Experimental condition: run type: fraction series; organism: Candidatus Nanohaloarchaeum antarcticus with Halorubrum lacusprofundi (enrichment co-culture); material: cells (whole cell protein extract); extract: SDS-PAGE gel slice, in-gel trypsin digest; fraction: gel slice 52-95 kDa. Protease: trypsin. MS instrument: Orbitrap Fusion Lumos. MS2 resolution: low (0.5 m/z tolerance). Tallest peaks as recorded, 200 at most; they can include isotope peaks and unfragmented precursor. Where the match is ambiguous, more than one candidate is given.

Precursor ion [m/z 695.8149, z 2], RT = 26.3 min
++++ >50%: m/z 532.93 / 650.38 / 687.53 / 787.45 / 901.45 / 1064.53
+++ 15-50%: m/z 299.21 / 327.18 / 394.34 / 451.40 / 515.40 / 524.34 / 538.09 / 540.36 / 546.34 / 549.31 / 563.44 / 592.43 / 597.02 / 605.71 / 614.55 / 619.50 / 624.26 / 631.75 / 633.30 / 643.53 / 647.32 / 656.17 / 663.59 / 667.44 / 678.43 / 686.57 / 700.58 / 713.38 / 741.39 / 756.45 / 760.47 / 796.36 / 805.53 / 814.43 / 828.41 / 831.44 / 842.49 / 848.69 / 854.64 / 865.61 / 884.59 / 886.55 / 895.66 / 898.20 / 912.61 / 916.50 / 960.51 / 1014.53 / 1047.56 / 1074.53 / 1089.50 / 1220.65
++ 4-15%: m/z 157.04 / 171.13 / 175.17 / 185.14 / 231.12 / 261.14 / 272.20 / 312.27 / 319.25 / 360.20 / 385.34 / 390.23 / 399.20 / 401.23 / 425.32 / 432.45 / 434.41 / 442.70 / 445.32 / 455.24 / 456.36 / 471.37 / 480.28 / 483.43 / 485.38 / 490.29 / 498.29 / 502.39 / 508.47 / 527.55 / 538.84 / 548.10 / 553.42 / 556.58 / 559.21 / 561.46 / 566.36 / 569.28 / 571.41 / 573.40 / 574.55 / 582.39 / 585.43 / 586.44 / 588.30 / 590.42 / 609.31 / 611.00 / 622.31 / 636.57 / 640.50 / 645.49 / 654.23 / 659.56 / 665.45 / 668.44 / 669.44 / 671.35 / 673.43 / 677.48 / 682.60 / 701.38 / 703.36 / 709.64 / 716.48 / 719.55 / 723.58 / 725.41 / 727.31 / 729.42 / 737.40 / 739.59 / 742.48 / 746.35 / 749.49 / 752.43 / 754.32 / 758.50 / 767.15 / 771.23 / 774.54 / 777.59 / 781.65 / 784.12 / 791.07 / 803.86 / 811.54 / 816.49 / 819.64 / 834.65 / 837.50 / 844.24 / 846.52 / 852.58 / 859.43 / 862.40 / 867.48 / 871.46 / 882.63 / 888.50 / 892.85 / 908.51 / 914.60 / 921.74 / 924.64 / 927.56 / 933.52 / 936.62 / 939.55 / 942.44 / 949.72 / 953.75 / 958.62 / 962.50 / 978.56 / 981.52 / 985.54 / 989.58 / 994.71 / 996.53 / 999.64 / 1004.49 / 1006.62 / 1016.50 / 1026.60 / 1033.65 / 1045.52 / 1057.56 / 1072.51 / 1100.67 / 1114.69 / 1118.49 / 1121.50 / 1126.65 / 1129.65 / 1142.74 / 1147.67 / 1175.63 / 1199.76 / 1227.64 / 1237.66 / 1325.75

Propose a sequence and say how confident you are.
YYYNHSMLSGR
ID confidence: 0.99

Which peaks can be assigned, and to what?
y6 at 650.38 | y9 at 1064.53 | y8 at 901.45 | y7 at 787.45 | y9^2+ at 532.93 | y10^2+ at 614.55 | a2 at 299.21 | precursor-18^2+ at 686.57 | b2 at 327.18 | b6 at 828.41 | b5 at 741.39 | y10 at 1227.64 | b8 at 1072.51 | y3 at 319.25 | b3 at 490.29 | y1 at 175.17 | b7^2+ at 480.28 | b5 iso1 at 742.48

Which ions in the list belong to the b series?
b2, b3, b5, b6, b7 and b8.